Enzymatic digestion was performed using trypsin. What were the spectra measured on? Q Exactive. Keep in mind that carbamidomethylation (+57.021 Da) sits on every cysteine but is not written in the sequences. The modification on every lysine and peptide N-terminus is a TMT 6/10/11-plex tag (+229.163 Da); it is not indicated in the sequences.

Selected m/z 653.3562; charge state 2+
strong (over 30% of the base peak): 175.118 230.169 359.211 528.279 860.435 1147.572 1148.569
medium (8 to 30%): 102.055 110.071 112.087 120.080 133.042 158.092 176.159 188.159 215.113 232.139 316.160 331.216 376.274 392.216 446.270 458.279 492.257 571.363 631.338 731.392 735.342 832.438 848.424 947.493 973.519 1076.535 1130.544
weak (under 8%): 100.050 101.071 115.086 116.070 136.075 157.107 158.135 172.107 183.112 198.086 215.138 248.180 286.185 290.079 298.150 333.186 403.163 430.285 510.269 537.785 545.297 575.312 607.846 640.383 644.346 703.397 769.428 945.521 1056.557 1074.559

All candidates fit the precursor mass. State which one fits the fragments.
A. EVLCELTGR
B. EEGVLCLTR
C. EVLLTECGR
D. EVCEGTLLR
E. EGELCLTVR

The peptide is EVLCELTGR (A).

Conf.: 99%
Annotation:
m/z 102.055: immonium E
m/z 112.087: immonium R-NH3
m/z 133.042: immonium C(cam)
m/z 157.107: y1-H2O
m/z 158.092: y1-NH3
m/z 175.118: y1
m/z 215.113: y2-NH3
m/z 215.138: int. LT
m/z 230.169: intact tag
m/z 232.139: y2
m/z 290.079: int. CE
m/z 316.160: y3-NH3
m/z 331.216: a1
m/z 333.186: y3
m/z 359.211: b1
m/z 403.163: int. LCE
m/z 430.285: a2
m/z 446.270: y4
m/z 458.279: b2
m/z 571.363: b3
m/z 575.312: y5
m/z 644.346: p-H2O²⁺
m/z 703.397: a4
m/z 731.392: b4
m/z 735.342: y6
m/z 832.438: a5
m/z 848.424: y7
m/z 860.435: b5
m/z 945.521: a6
m/z 947.493: y8
m/z 973.519: b6
m/z 1056.557: b7-H2O
m/z 1074.559: b7